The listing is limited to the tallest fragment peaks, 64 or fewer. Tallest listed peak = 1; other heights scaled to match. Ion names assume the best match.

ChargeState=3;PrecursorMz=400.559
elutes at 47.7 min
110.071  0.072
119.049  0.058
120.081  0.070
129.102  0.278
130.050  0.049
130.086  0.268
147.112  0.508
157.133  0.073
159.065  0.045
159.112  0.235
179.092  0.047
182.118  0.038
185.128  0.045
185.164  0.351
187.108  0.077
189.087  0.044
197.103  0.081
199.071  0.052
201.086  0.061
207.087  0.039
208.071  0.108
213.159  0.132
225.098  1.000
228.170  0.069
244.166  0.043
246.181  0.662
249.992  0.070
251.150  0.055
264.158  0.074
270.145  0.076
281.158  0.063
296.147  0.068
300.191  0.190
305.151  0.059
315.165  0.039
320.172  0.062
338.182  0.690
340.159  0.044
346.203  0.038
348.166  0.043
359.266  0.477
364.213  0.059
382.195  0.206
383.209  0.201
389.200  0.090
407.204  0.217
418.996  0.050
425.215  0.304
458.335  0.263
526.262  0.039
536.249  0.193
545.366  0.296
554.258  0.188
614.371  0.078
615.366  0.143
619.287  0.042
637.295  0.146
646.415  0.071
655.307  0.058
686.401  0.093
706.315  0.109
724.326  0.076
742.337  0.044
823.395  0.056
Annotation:
147.112 → y1 +K
246.181 → y2 +V
359.266 → y3 +I
458.335 → y4 +V
545.366 → y5 +S
646.415 → y6 +T
225.098 → b2 +SH
338.182 → b3 +I
425.215 → b4 +S
554.258 → b5 +E
655.307 → b6 +T
742.337 → b7 +S
129.102 → y1-H2O
130.086 → y1-NH3
228.170 → y2-H2O
207.087 → b2-H2O
320.172 → b3-H2O
407.204 → b4-H2O
536.249 → b5-H2O
637.295 → b6-H2O
724.326 → b7-H2O
823.395 → b8-H2O
197.103 → a2
526.262 → a5
159.112 → SV-CO internal
185.164 → VI-CO internal
187.108 → SV internal
189.087 → TS internal
213.159 → VI internal
251.150 → HI internal
300.191 → SVI internal
110.071 → imm H
Likeliest peptide: SHISETSVIVK (prob. 99%)
Formula: C52H90N14O18
Calculated mass: 1198.6558 Da
Share of listed intensity explained: 76%
Measured neutral mass: 1198.655 Da
Cleavage: one end was not made by the enzyme

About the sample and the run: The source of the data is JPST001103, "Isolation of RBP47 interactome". The sample was obtained from Arabidopsis thaliana. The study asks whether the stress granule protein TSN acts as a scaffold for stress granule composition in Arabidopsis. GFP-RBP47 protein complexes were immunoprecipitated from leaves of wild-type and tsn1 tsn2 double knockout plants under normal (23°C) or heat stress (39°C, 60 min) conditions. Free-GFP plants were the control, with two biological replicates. Sample conditions: material: leaf; extract: anti-GFP immunoprecipitate, on-bead tryptic digest. Digested with trypsin. The mass spectrometer used for acquisition was LTQ Orbitrap.